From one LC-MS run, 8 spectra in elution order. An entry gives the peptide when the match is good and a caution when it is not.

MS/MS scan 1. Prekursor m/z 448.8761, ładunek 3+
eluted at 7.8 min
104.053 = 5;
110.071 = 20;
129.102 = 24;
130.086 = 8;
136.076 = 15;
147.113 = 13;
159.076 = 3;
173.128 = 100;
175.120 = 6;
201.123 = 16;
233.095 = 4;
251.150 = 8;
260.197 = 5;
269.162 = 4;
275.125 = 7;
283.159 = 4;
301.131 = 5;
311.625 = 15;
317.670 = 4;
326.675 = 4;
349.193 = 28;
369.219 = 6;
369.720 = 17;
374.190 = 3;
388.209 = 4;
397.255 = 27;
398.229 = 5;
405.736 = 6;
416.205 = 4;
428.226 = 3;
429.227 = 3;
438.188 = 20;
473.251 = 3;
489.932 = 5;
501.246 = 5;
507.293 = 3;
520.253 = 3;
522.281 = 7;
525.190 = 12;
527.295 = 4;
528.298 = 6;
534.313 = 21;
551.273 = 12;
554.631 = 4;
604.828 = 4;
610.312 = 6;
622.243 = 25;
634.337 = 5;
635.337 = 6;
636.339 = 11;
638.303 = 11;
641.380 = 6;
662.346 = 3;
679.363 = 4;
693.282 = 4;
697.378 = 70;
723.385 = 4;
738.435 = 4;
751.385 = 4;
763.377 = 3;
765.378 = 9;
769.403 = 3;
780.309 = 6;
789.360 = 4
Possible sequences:
* GKEIHSAPGCSCR (prob. 0.90)
Explained intensity: 16%
Cleavages seen: 5 of 12
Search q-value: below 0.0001
Source protein: mannose-1-phosphate guanylyltransferase (Amuc_1192, B2URD2)
Protein positions: 159-171
Neutral mass: 1343.606 Da
Peak annotations: 110.071 -> imm(H) | 175.120 -> y1 | 283.159 -> b5^2 | 311.625 -> y6^2 | 317.670 -> b6-18^2 | 326.675 -> b6^2 | 525.190 -> y5 | 622.243 -> y6 | 634.337 -> b6-18 | 693.282 -> y7 | 723.385 -> b7 | 780.309 -> y8
Likely interfering peptide: SIYHHIK, charge 2, m/z 449.25; its peaks: 147.113 -> y1 | 201.123 -> b2 | 260.197 -> y2 | 397.255 -> y3 | 501.246 -> b4 | 534.313 -> y4 | 638.303 -> b5 | 697.378 -> y5 | 751.385 -> b6

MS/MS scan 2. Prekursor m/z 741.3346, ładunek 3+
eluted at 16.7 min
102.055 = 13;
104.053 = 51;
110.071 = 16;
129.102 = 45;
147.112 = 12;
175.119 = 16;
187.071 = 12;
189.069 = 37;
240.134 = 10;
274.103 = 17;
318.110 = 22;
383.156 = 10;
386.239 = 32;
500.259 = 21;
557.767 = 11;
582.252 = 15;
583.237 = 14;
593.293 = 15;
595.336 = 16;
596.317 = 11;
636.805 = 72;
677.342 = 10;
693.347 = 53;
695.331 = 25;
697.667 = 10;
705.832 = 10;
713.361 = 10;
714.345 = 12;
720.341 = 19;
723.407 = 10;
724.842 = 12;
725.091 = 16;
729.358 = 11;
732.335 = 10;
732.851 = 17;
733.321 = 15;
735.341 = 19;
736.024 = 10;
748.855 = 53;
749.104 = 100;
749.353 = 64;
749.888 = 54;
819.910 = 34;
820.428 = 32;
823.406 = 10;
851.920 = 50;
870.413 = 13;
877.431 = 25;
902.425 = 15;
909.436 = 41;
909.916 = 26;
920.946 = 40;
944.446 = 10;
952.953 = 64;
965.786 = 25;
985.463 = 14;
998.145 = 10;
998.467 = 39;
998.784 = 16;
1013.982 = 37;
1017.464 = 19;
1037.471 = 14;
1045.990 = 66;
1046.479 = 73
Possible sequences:
* MGESDGM(ox)LISADRNPNTNGAR (prob. 0.99)
Explained intensity: 48%
Cleavages seen: 14 of 20
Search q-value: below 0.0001
Source protein: Ferredoxin (Amuc_1611, B2ULY7)
Protein positions: 366-386
Neutral mass: 2220.982 Da
Peak annotations: 102.055 -> imm(E) | 104.053 -> imm(M) | 175.119 -> y1 | 189.069 -> b2 | 274.103 -> internal GES | 318.110 -> b3 | 500.259 -> y9^2 | 557.767 -> y10^2 | 593.293 -> y11^2 | 636.805 -> y12^2 | 693.347 -> y13^2 | 729.358 -> y7 | 735.341 -> parent-18^3 | 749.888 -> y14^2 | 823.406 -> y15^2 | 851.920 -> y16^2 | 877.431 -> y17-64^2 | 909.436 -> y17^2 | 920.946 -> y18-64^2 | 944.446 -> y18-17^2 | 952.953 -> y18^2 | 985.463 -> y19-64^2 | 1013.982 -> y20-64^2 | 1017.464 -> y19^2 | 1037.471 -> y20-17^2 | 1045.990 -> y20^2

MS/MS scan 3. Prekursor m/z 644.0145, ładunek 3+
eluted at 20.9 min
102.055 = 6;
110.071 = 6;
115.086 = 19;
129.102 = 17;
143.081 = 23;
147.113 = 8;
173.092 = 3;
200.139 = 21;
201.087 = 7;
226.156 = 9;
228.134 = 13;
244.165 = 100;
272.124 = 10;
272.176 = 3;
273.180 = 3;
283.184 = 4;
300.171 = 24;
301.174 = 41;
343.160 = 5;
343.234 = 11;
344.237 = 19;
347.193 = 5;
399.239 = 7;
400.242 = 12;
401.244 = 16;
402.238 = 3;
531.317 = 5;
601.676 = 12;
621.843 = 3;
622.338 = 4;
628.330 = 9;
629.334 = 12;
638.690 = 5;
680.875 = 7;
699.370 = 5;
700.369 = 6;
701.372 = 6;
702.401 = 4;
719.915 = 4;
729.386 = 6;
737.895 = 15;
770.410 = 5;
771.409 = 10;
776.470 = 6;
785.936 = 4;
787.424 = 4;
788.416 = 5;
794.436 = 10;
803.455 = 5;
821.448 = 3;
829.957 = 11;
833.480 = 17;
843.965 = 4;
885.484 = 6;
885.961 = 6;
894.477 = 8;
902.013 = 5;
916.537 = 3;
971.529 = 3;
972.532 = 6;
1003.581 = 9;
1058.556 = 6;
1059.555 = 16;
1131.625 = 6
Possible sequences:
* AAEALNTQQSLTNKLAEK (prob. 0.99)
Explained intensity: 29%
Cleavages seen: 11 of 17
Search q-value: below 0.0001
Source protein: Thioredoxin domain-containing protein (Amuc_1484, B2UL33)
Protein positions: 140-157
Neutral mass: 1929.022 Da
Peak annotations: 102.055 -> imm(E) | 115.086 -> a2 | 129.102 -> y1-18 | 143.081 -> b2 | 147.113 -> y1 | 272.124 -> b3 | 343.160 -> b4 | 347.193 -> y3 | 402.238 -> y7^2 | 621.843 -> y11-17^2 | 680.875 -> y12^2 | 729.386 -> y13-17^2 | 737.895 -> y13^2 | 794.436 -> y14^2 | 803.455 -> y7 | 821.448 -> y15-17^2 | 829.957 -> y15^2 | 885.961 -> y16-17^2 | 894.477 -> y16^2 | 916.537 -> y8 | 1003.581 -> y9 | 1131.625 -> y10

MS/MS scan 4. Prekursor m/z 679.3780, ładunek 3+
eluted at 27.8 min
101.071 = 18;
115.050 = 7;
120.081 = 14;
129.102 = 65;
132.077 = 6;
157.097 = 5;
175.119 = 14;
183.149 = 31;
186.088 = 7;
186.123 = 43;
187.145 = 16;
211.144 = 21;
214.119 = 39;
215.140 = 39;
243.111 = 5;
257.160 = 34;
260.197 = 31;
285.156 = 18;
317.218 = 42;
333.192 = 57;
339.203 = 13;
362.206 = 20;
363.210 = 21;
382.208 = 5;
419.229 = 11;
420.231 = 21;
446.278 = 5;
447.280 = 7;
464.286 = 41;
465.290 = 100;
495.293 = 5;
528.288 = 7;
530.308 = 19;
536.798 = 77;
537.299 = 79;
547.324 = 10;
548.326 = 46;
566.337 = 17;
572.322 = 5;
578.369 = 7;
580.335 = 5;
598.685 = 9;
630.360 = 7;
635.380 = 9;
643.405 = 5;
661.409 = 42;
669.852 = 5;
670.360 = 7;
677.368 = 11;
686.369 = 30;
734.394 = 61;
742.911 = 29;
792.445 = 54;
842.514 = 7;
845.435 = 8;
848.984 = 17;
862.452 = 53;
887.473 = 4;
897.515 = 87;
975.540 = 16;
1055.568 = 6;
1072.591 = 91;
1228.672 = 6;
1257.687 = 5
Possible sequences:
* GGQPIVLPDRGVVALQSSSR (prob. 0.90)
Explained intensity: 38%
Cleavages seen: 9 of 19
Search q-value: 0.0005
Source protein: SSS sodium solute transporter superfamily (Amuc_0970, B2UQR7)
Protein positions: 726-745
Neutral mass: 2035.112 Da
Peak annotations: 101.071 -> imm(Q) | 115.050 -> b2 | 175.119 -> y1 | 243.111 -> b3 | 339.203 -> internal QPI | 536.798 -> b11-18^2 | 537.299 -> b11-18^2 13C | 580.335 -> y11^2 | 635.380 -> internal PIVLPD | 677.368 -> y6 | 686.369 -> y13^2 | 734.394 -> y14-17^2 | 742.911 -> y14^2 | 792.445 -> y15^2 | 848.984 -> y16^2 | 897.515 -> y17^2 | 1072.591 -> b11-18
Likely interfering peptide: VGGAPLQGFNQIR, charge 2, m/z 678.87; its peaks: 157.097 -> b2 | 214.119 -> b3 | 285.156 -> b4 | 382.208 -> b5 | 495.293 -> b6 | 530.308 -> y4 | 862.452 -> y7 | 975.540 -> y8

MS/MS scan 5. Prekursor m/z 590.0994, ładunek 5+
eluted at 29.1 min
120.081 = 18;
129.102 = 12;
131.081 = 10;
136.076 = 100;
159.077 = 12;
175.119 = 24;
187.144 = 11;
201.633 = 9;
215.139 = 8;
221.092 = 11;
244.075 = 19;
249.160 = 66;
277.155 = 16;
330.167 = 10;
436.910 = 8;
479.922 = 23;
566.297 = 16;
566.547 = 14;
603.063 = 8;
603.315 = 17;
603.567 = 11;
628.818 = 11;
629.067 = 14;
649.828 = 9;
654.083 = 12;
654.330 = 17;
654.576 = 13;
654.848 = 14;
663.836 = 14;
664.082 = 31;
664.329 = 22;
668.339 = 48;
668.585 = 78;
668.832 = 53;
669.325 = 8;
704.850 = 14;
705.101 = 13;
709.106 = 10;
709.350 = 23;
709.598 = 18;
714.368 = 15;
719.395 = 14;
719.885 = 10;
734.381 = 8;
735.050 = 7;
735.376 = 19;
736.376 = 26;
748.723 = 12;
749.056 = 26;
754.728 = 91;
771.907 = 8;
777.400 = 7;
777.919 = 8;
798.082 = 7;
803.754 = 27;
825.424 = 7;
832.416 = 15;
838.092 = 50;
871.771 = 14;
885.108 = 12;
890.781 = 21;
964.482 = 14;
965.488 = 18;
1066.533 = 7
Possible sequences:
* IYGTCFPNRTQLDEHLERLEEARR (prob. 0.90)
Explained intensity: 36%
Cleavages seen: 9 of 23
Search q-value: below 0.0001
Source protein: Threonine--tRNA ligase (thrS, B2UMJ4)
Protein positions: 178-201
Neutral mass: 2945.461 Da
Peak annotations: 120.081 -> imm(F) | 136.076 -> imm(Y) | 175.119 -> y1 | 201.633 -> y3^2 | 249.160 -> a2 | 277.155 -> b2 | 436.910 -> y10^3 | 479.922 -> y11^3 | 754.728 -> y18^3 | 803.754 -> y19^3 | 838.092 -> y20^3 | 871.771 -> y21^3 | 890.781 -> y22^3

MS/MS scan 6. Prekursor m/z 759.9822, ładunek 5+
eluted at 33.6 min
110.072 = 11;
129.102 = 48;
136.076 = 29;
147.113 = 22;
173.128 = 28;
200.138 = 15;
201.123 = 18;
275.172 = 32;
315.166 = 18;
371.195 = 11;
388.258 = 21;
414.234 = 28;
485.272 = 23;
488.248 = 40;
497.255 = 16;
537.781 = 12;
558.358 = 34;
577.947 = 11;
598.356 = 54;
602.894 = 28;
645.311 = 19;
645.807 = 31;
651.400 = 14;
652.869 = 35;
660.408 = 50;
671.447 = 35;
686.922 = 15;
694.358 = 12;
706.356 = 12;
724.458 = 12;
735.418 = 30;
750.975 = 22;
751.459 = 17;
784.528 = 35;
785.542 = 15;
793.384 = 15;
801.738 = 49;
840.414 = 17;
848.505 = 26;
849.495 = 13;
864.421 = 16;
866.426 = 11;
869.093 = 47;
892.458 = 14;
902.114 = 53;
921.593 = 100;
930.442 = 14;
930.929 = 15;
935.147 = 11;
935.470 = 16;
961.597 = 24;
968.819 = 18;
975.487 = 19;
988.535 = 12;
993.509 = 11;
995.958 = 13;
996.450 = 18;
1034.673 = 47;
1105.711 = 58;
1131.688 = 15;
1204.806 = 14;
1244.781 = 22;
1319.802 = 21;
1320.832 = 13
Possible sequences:
* SAAKNYASVTVVSDPADYARILDEMQTHKGDTTLK (prob. 0.60)
Neutral mass: 3794.875 Da
Peak annotations: 110.072 -> imm(H) | 129.102 -> y1-18 | 136.076 -> imm(Y) | 147.113 -> y1 | 488.248 -> b10-18^2 | 497.255 -> b10^2 | 537.781 -> b11-18^2 | 706.356 -> b7 | 793.384 -> b8 | 801.738 -> y21^3 | 869.093 -> y23^3 | 892.458 -> b9 | 902.114 -> y24^3 | 935.147 -> y25^3 | 968.819 -> y26^3 | 975.487 -> b10-18 | 993.509 -> b10
Likely interfering peptide: AKDVALHIIGLLGAK, charge 2, m/z 759.97; its peaks: 200.138 -> b2 | 275.172 -> y3 | 315.166 -> b3 | 388.258 -> y4 | 414.234 -> b4 | 485.272 -> b5 | 598.356 -> b6 | 671.447 -> y7 | 735.418 -> b7 | 784.528 -> y8 | 848.505 -> b8 | 921.593 -> y9 | 1034.673 -> y10 | 1105.711 -> y11 | 1131.688 -> b11 | 1244.781 -> b12 | 1319.802 -> y13

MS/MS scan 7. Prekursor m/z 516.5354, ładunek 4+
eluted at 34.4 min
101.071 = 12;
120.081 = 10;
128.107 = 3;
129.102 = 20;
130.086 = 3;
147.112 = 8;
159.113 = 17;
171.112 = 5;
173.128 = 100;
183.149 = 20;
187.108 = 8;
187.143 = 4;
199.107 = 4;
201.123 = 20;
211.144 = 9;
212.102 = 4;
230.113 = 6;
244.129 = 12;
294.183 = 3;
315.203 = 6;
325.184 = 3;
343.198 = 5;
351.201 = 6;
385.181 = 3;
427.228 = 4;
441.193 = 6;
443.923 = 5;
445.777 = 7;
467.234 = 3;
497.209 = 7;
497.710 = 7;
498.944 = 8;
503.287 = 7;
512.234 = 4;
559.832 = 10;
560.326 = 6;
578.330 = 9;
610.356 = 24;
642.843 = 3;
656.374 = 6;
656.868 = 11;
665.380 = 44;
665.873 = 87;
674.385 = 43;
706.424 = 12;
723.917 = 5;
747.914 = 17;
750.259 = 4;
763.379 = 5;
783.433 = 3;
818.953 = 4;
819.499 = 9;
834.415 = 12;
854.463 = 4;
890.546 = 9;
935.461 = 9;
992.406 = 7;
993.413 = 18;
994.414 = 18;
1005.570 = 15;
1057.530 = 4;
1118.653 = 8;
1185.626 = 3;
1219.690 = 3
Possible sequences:
* LGGGAAAAPIVKEFFETEKK (prob. 0.90)
Explained intensity: 13%
Cleavages seen: 9 of 19
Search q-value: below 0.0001
Source protein: Peptidoglycan glycosyltransferase (Amuc_0514, B2UNY2)
Protein positions: 654-673
Neutral mass: 2062.112 Da
Peak annotations: 120.081 -> imm(F) | 129.102 -> y1-18 | 130.086 -> y1-17 | 147.112 -> y1 | 171.112 -> b2 | 427.228 -> b6 | 498.944 -> y12^3 | 642.843 -> y10^2 | 747.914 -> y12^2 | 783.433 -> y13^2 | 818.953 -> y14^2 | 854.463 -> y15^2 | 1057.530 -> y8 | 1185.626 -> y9
Likely interfering peptide: TVQTLDALKNLGFK, charge 3, m/z 516.63; its peaks: 201.123 -> b2 | 294.183 -> y2 | 351.201 -> y3 | 578.330 -> y5 | 706.424 -> y6 | 890.546 -> y8 | 1005.570 -> y9 | 1118.653 -> y10

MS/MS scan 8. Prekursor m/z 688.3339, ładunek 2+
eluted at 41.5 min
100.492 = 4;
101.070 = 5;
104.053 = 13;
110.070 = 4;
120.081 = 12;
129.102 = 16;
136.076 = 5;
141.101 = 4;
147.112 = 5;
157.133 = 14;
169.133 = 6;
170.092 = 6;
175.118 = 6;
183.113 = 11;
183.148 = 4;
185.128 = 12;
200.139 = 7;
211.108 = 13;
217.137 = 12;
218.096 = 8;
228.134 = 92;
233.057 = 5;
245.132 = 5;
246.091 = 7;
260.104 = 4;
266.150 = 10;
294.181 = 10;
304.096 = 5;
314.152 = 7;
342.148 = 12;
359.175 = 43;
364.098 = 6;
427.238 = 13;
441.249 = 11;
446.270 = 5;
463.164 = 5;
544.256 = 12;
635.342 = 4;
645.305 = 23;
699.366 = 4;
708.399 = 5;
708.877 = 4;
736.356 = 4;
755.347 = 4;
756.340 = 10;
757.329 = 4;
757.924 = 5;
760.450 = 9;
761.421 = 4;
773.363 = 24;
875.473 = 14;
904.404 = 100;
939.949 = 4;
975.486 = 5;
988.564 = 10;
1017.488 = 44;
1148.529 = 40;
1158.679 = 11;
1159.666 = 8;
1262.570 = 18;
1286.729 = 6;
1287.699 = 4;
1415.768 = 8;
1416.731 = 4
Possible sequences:
* INMIMQTCFFK (prob. 0.99)
Explained intensity: 70%
Cleavages seen: 10 of 10
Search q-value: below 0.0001
Source protein: Pyruvate flavodoxin/ferredoxin oxidoreductase domain protein (Amuc_0799, B2UQ98)
Protein positions: 571-581
Neutral mass: 1374.653 Da
Peak annotations: 101.070 -> imm(Q) | 104.053 -> imm(M) | 120.081 -> imm(F) | 129.102 -> y1-18 | 147.112 -> y1 | 200.139 -> a2 | 211.108 -> b2-17 | 217.137 -> internal MI-28 | 218.096 -> internal NM-28 | 228.134 -> b2 | 245.132 -> internal MI | 246.091 -> internal NM | 260.104 -> internal MQ | 294.181 -> y2 | 314.152 -> y5-18^2 | 342.148 -> b3-17 | 359.175 -> b3 | 441.249 -> y3 | 544.256 -> y4 | 645.305 -> y5 | 755.347 -> y6-18 | 756.340 -> y6-17 | 773.363 -> y6 | 904.404 -> y7 | 1017.488 -> y8 | 1148.529 -> y9 | 1262.570 -> y10
Likely interfering peptide: IACEMVEQGLIDWKTAVR, charge 3, m/z 688.02; its peaks: 175.118 -> y1 | 185.128 -> b2 | 446.270 -> y4 | 760.450 -> y6 | 875.473 -> y7 | 1415.768 -> y12

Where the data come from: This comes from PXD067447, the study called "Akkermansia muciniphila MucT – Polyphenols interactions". Taxon: Akkermansia muciniphila ATCC BAA-835. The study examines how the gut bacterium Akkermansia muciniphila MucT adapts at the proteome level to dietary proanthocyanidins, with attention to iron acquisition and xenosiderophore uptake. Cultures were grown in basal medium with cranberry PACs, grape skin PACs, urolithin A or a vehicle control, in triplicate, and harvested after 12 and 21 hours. Conditions of this sample: strain: MucT (ATCC BAA-835); material: cells; medium: basal medium; treatment: vehicle control; time: 21 h. Enzyme used for proteolysis: trypsin. Measured on Orbitrap Exploris 480 (HCD).